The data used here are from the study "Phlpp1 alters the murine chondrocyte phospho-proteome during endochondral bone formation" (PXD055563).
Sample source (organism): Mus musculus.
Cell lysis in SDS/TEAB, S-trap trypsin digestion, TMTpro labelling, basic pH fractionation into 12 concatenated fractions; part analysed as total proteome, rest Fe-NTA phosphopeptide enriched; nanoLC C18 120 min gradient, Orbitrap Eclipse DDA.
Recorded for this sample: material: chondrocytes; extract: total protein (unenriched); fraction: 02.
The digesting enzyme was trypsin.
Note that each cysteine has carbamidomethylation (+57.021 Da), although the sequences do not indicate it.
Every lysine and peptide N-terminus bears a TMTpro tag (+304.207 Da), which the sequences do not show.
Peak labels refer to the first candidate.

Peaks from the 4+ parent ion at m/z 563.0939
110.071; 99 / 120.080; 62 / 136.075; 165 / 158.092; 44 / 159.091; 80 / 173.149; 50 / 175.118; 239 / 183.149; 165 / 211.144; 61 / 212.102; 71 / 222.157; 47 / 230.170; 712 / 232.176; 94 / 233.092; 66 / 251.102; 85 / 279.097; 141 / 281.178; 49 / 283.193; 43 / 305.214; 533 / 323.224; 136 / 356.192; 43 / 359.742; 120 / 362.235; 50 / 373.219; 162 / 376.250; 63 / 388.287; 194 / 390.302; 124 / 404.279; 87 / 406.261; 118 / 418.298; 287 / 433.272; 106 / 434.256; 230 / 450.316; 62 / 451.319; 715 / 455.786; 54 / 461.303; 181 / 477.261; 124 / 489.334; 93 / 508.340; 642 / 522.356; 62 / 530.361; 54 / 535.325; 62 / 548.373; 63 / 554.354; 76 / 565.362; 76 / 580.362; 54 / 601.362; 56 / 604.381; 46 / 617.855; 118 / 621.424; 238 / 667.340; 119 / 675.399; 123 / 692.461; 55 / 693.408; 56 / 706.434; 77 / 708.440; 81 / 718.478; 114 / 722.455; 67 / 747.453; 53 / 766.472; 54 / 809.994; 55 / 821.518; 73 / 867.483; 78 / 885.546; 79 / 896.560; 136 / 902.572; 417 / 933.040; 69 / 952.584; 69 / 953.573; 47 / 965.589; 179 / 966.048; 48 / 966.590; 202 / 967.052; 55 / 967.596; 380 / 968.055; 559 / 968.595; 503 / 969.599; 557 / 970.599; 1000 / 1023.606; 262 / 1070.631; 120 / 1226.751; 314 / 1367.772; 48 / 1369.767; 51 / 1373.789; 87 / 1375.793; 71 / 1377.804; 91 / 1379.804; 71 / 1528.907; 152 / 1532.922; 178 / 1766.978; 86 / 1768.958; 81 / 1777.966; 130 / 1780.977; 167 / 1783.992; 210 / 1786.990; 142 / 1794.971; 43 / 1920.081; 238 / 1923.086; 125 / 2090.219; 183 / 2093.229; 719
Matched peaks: 175.118 is y1; 373.219 is y3; 902.572 is y5; 1226.751 is y8; 362.235 is b1; 477.261 is b2; 1023.606 is b4; 617.855 is b6^2; 158.092 is y1-NH3; 356.192 is y3-NH3; 885.546 is y5-NH3; 305.214 is whole tag
Ranked matches: {"GDKNPNIPKPTR": "near certain, 99%"}
Formula: C81[13C]21H172N22[15N]6O27
Monoisotopic mass: 2248.3473 Da
Precursor error: -0.4 ppm
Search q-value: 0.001
From protein: Carnitine O-palmitoyltransferase 1, liver isoform (Cpt1a, P97742)
Protein's organism: Mus musculus
Neutral mass: 2248.346 Da
Order not fixed by the main ion series: K3-N4, P5-N6, P8-K9, P10-T11